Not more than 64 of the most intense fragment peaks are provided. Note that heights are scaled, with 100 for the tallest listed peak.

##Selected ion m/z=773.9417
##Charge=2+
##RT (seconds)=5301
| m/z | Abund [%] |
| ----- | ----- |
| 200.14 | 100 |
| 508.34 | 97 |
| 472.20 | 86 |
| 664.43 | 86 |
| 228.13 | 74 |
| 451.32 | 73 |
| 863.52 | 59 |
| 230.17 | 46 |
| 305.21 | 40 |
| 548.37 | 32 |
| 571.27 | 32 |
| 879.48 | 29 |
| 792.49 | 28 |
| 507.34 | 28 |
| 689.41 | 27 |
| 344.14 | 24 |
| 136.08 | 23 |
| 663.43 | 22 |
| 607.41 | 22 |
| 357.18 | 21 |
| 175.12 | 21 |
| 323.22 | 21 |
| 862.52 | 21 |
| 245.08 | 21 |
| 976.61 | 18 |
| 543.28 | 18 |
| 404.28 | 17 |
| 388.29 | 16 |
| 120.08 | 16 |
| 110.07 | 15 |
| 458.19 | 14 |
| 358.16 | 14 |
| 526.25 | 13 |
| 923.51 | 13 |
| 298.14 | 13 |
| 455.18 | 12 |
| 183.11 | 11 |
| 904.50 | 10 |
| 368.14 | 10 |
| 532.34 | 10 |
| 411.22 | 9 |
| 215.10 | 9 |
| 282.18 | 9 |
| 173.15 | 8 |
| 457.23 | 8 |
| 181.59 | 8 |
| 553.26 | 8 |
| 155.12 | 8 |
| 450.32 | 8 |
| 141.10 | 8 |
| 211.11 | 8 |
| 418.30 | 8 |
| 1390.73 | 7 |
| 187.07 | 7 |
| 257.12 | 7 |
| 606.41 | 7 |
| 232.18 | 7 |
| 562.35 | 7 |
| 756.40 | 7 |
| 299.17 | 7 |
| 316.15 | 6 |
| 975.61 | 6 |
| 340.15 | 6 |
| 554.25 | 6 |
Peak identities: 451.32: y1, 508.34: y2, 607.41: y3, 664.43: y4, 792.49: y5, 863.52: y6, 976.61: y7, 228.13: b2, 357.18: b3, 472.20: b4, 571.27: b5, 211.11: b2-NH3, 340.15: b3-NH3, 455.18: b4-NH3, 553.26: b5-H2O, 554.25: b5-NH3, 200.14: a2, 543.28: a5, 215.10: internal DV, 245.08: internal ED, 257.12: internal AQG, 344.14: internal EDV, 358.16: internal IED, 457.23: internal IEDV, 305.21: tag ion
Peptide call: NIEDVIAQGVGK[TMTpro] 0.99
Mods: a TMTpro tag on K12
Elemental formula: C61[13C]7H116N16[15N]2O22
Monoisotopic mass: 1545.8687 Da
Error: +0.1 ppm
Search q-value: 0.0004
Observed mass: 1545.869 Da
Order not fixed by the main ion series: N1-I2

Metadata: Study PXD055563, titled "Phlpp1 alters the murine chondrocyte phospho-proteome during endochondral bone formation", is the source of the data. In terms of species, the sample is from Mus musculus. Conditions of this sample: material: chondrocytes; extract: total protein (unenriched); fraction: 10. Proteolytic enzyme: trypsin. The measurements were made on Orbitrap Fusion Lumos.